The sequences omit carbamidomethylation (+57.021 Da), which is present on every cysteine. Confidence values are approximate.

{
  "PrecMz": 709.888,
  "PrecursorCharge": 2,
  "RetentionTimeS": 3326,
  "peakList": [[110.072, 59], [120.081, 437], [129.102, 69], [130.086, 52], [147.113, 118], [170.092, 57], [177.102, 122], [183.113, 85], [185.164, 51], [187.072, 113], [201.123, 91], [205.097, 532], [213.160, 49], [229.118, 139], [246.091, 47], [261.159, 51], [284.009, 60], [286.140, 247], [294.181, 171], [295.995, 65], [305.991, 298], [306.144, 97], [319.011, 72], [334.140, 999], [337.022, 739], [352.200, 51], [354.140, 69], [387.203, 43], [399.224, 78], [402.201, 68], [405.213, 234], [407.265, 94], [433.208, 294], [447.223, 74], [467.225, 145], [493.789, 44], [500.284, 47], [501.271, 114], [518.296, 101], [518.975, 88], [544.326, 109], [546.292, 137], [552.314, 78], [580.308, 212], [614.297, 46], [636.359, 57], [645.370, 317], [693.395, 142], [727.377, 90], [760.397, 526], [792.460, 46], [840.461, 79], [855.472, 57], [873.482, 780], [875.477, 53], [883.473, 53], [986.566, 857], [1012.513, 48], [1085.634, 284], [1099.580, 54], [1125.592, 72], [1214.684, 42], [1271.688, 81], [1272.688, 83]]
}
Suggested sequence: FGEVLIDTHLFK 0.99
Mods: none
Matched intensity: 75%
Cleavages seen: 11 of 11
Neutral mass: 1417.761 Da
Ions assigned: 334.140 = b3, 986.566 = y8, 873.482 = y7, 205.097 = b2, 760.397 = y6, 120.081 = imm. F, 645.370 = y5, 433.208 = b4, 1085.634 = y9, 286.140 = int GEV, 405.213 = a4, 294.181 = y2, 467.225 = int IDTH, 229.118 = int EV, 546.292 = b5, 177.102 = a2, 147.113 = y1, 187.072 = int GE, 544.326 = y4, 518.296 = a5, 306.144 = a3, 407.265 = y3, 201.123 = int EV-CO, 1272.688 = y11 iso1, 1271.688 = y11, 399.224 = int GEVL, 1125.592 = b10, 129.102 = y1-H2O, 354.140 = int DTH, 110.072 = imm. H, 636.359 = y11++, 855.472 = y7-H2O, 130.086 = y1-NH3, 185.164 = int VL-CO, 352.200 = int THL, 261.159 = int LF, 213.160 = int VL, 1012.513 = b9, 493.789 = y8++, 1214.684 = y10

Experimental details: The sample derives from Homo sapiens. The protein sample was treated with trypsin for digestion. Fragmentation type: HCD.